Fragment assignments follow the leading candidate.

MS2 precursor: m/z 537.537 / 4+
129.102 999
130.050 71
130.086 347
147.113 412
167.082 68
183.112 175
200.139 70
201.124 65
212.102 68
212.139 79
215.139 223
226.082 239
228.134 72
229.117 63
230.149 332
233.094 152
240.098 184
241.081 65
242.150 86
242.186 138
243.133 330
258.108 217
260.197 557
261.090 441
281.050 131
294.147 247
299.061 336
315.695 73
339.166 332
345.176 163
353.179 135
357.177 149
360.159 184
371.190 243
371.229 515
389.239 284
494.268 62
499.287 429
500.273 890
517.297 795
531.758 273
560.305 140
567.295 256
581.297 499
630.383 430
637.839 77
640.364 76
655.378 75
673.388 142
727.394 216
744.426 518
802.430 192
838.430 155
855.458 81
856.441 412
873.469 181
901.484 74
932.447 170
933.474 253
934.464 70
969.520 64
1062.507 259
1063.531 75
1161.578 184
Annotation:
* 147.113 = y(1) +K
* 260.197 = y(2) +L
* 389.239 = y(3) +E
* 517.297 = y(4) +Q
* 630.383 = y(5) +L
* 315.695 = y(5)++
* 744.426 = y(6) +N
* 873.469 = y(7) +E
* 230.149 = b(2) +TK
* 345.176 = b(3) +D
* 560.305 = b(5) +SK
* 673.388 = b(6) +L
* 802.430 = b(7) +E
* 933.474 = b(8) +M
* 1062.507 = b(9) +E
* 531.758 = b(9)++
* 1161.578 = b(10) +V
* 581.297 = b(10)++
* 637.839 = b(11)++ +L
* 129.102 = y(1)-H2O
* 130.086 = y(1)-NH3
* 242.186 = y(2)-H2O
* 371.229 = y(3)-H2O
* 499.287 = y(4)-H2O
* 500.273 = y(4)-NH3
* 727.394 = y(6)-NH3
* 855.458 = y(7)-H2O
* 856.441 = y(7)-NH3
* 969.520 = y(8)-NH3
* 212.139 = b(2)-H2O
* 655.378 = b(6)-H2O
* 200.139 = int NL-CO
* 201.124 = int EV-CO
* 215.139 = int LE-CO
* 228.134 = int NL
* 229.117 = int EV
* 233.094 = int EM-CO
* 240.098 = int QE-H2O
* 242.150 = int LQ
* 243.133 = int LE
* 258.108 = int QE
* 261.090 = int EM
* 339.166 = int LEN-H2O
* 353.179 = int LQE-H2O
* 357.177 = int LEN
* 360.159 = int MEV
* 371.190 = int LQE
Match: TKDSKLEMEVLENLQELK (prob. 99%)
Chemical formula: C92H159N23O33S; Calculated mass: 2146.1191 Da; From protein: Splicing factor YJU2 (YJU2, Q9BW85); Residues: 141-158; Species: Homo sapiens; Order not shown by the fragments: T1-K2, S4-K5

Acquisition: Source organism: Homo sapiens. Enzymatic digestion was performed using trypsin. Method used for fragmentation: HCD.